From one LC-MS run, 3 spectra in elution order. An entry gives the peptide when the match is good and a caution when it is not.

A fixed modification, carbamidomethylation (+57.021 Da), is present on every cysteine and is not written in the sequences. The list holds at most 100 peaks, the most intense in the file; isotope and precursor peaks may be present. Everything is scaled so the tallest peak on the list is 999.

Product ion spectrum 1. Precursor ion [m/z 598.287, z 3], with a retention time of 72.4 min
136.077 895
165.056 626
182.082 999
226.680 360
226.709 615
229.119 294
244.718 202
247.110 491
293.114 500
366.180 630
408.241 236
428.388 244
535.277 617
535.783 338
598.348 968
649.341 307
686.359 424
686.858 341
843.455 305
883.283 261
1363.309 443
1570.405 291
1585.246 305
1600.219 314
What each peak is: 182.082 (y1+ +Y) | 229.119 (b2+ +VE) | 366.180 (b3+ +H) | 843.455 (b7+) | 535.277 (b9++ +PE) | 649.341 (b11++ +LD) | 293.114 (y2-H2O+) | 136.077 (immonium Y) | 535.783 (b9++ isotope)
Candidates, best first:
  VEHINLHPELDGQEY 90%
Share of listed intensity explained: 44% | Specificity: one end was not made by the enzyme | Residues whose order the peaks leave open: V1-E2, I4-H7, P8-E9, L10-D11, G12-E14

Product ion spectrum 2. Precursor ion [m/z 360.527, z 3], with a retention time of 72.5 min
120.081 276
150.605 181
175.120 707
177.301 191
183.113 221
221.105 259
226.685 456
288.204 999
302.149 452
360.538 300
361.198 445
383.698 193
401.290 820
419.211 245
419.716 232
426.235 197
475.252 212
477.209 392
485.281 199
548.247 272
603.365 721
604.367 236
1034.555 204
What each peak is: 175.120 (y1+ +R) | 288.204 (y2+ +L) | 401.290 (y3+ +L) | 603.365 (y5+ +AM) | 426.235 (y7++ +E[-18.0106]H) | 477.209 (b4+) | 548.247 (b5+ +A) | 604.367 (y5+ isotope)
Candidates, best first:
  DLE[-18.0106]HAMLLR 75%
  D[-18.0106]LEHAMLLR 10%
The fragments leave the site open.

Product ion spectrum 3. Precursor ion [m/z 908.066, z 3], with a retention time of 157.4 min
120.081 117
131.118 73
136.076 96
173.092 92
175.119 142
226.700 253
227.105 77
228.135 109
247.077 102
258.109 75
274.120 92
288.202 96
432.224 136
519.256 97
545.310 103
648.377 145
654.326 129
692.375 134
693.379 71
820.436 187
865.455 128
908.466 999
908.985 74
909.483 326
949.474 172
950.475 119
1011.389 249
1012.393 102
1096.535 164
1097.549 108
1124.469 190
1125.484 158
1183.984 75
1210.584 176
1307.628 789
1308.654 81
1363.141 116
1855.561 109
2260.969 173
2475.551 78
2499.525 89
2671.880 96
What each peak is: 175.119 (y1+ +R) | 432.224 (y3+ +QE) | 545.310 (y4+ +L) | 692.375 (y5+ +F) | 820.436 (y6+ +Q) | 949.474 (y7+ +E) | 1096.535 (y8+ +F) | 1210.584 (y9+ +N) | 1011.389 (b9+) | 1124.469 (b10+ +I) | 258.109 (int DAA) | 120.081 (immonium F) | 693.379 (y5+ isotope) | 950.475 (y7+ isotope) | 1012.393 (b9+ isotope)
Candidates, best first:
  DCTHPVEDGIMDAANFEQFLQER 90%
Share of listed intensity explained: 31% | Specificity: one end was not made by the enzyme | Residues whose order the peaks leave open: D1-G9, M11-A14, Q21-E22

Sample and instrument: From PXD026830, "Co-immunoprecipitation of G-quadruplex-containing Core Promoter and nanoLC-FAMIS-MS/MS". The sample material stems from Homo sapiens. Conditions of this sample: strain: HEK293T; material: nuclear extract; extract: pull-down with biotinylated G4-containing core promoter DNA; treatment: vehicle (DMSO). The peptides result from digestion with trypsin. Precursors were fragmented using HCD; instrument: Orbitrap Exploris 480.